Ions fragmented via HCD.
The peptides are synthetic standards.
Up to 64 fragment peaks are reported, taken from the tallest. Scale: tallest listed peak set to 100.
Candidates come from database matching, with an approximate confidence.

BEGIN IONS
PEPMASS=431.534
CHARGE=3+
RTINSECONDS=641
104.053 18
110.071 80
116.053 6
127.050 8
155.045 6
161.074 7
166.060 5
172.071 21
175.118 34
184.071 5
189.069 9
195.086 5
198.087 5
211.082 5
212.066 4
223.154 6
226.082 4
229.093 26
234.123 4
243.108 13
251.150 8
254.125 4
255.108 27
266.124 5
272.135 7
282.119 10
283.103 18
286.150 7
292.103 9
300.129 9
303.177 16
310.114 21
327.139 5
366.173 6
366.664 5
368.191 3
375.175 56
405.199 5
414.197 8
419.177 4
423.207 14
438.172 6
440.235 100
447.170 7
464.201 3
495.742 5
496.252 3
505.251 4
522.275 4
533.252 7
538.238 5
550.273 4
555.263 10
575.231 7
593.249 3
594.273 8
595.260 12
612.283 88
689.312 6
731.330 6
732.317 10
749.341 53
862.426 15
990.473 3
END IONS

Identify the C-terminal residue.
Arginine (R)

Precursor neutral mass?
Multiplying (m/z − 1.00728) by 3 gives a neutral mass of 1291.580 Da.

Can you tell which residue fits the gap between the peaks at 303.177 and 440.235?
Subtraction gives 137.058, which matches the residue mass of histidine (H) (137.059).

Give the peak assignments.
y1+ 175.12; y2+ 303.18; y3+ 440.24; y4+ 555.26; y5+ 612.28; y6+ 749.34; y6++ 375.18; y7+ 862.43; y9++ 495.74; b2+ 189.07; y2-NH3+ 286.15; y3-NH3+ 423.21; y4-NH3+ 538.24; y5-H2O+ 594.27; y5-NH3+ 595.26; y6-H2O+ 731.33; y6-NH3+ 732.32; y6-H2O++ 366.17; y6-NH3++ 366.66; a2+ 161.07; int. GN 172.07; int. HG 195.09; int. LH-CO 223.15; int. GNG 229.09; int. NGA 243.11; int. LH 251.15; int. HQ 266.12; int. GNGA 300.13; int. HGD 310.11; int. GDHQ 438.17; int. HGDH 447.17; immonium M 104.05; immonium H 110.07

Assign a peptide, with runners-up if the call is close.
MGNGALHGDHQR
Posterior probability: 0.99
Competing matches: none

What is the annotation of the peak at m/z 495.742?
The peak at m/z 495.742 is the ion y9++, which here means the last 9 residues (GALHGDHQR), charge 2+.

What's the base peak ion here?
m/z 440.235 is due to y3+, that is, the last 3 residues (HQR), charge 1+.